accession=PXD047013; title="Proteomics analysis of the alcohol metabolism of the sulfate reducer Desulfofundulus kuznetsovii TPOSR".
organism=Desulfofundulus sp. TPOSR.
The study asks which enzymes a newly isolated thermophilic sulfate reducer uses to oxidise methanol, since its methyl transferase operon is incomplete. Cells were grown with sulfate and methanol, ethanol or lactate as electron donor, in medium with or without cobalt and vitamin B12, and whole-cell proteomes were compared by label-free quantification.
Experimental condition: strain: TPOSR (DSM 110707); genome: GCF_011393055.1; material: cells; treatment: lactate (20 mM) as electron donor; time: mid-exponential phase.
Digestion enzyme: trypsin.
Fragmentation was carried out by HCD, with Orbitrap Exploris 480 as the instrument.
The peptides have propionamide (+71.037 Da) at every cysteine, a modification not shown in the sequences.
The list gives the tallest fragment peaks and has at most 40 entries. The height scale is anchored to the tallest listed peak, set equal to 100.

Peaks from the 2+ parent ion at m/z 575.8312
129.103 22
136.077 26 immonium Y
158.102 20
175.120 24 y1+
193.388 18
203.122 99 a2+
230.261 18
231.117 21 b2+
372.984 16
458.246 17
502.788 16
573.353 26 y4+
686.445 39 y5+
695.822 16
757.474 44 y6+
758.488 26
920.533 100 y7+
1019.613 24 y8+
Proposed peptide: MVYALWVIR (confidence 0.99)
Chemical formula: C56H87N13O11S
Mass error: +9.5 ppm
Matched intensity: 70%
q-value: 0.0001
Protein match: Chorismate dehydratase (mqnA, A0A1M6J657)
Location: 181-189
Neutral mass: 1149.648 Da